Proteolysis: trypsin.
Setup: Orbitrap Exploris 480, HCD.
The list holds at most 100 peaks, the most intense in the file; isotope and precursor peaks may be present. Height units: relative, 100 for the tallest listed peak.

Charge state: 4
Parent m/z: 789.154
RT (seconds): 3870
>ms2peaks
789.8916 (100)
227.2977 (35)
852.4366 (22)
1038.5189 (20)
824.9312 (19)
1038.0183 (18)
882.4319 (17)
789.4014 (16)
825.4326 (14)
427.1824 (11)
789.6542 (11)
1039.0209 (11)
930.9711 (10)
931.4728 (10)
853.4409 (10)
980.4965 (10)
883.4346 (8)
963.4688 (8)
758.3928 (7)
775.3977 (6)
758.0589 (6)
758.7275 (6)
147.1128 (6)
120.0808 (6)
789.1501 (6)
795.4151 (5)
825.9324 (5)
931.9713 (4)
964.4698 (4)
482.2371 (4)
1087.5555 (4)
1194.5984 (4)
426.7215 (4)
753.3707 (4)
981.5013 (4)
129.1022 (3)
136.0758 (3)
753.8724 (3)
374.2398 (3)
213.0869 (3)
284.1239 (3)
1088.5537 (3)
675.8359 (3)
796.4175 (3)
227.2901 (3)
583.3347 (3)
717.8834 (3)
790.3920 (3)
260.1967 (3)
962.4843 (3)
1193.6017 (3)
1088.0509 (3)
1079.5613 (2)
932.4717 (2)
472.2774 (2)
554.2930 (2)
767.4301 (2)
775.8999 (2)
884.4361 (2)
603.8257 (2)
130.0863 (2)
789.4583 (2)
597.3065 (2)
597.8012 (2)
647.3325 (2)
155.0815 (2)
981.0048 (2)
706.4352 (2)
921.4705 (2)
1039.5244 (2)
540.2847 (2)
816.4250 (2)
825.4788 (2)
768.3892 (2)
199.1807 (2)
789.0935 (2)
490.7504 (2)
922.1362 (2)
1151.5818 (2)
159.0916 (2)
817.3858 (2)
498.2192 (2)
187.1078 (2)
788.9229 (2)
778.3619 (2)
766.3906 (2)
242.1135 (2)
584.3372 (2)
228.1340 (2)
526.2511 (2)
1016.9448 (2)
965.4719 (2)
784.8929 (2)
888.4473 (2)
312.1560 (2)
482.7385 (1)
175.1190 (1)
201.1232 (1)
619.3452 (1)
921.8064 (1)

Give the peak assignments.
{"852.4366": "y7", "1038.5189": "b19++ isotope", "824.9312": "b15++", "1038.0183": "b19++", "882.4319": "b8", "789.4014": "p++++ isotope", "825.4326": "b15++ isotope", "427.1824": "int DVPD", "789.6542": "p++++ 2nd isotope", "1039.0209": "b19++ 2nd isotope", "930.9711": "b17++", "931.4728": "b17++ isotope", "853.4409": "y7 isotope", "980.4965": "y8", "883.4346": "b8 isotope", "963.4688": "y8-NH3", "758.3928": "y20+++ isotope", "775.3977": "b14++", "758.0589": "y20+++", "758.7275": "y20+++ 2nd isotope", "147.1128": "y1", "789.1501": "p++++", "795.4151": "y6", "825.9324": "b15++ 2nd isotope", "931.9713": "b17++ 2nd isotope", "964.4698": "y8-NH3 isotope", "482.2371": "y8-NH3++", "1087.5555": "b20++", "1194.5984": "y10", "426.7215": "y7++", "753.3707": "y13++", "981.5013": "y8 isotope", "129.1022": "y1-H2O", "753.8724": "y13++ isotope", "213.0869": "int DP", "284.1239": "b3", "1088.5537": "b20++ 2nd isotope", "796.4175": "y6 isotope", "583.3347": "y4", "717.8834": "b13++", "260.1967": "y2", "962.4843": "y8-H2O", "1088.0509": "b20++ isotope", "1079.5613": "y9", "932.4717": "b17++ 3rd isotope", "554.2930": "b10++", "775.8999": "b14++ isotope", "884.4361": "b8 2nd isotope", "603.8257": "b11++", "130.0863": "y1-NH3", "647.3325": "y11++", "155.0815": "b2", "1039.5244": "b19++ 3rd isotope", "540.2847": "y9++", "816.4250": "b15-NH3++", "490.7504": "y8++", "1151.5818": "b21++", "159.0916": "immonium W", "498.2192": "b5", "766.3906": "b14-H2O++", "584.3372": "y4 isotope", "228.1340": "int VQ", "526.2511": "int PDVDV", "965.4719": "y8-NH3 2nd isotope", "784.8929": "p-NH3++++", "312.1560": "int DVP", "482.7385": "y8-NH3++ isotope"}

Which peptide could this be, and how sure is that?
{"GPEVDIRDPKVDIDVPDVDVQGPDWHLK": "99%"}

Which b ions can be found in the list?
b2, b3, b5, b8, b10, b11, b13, b14, b15, b17, b19, b20 and b21.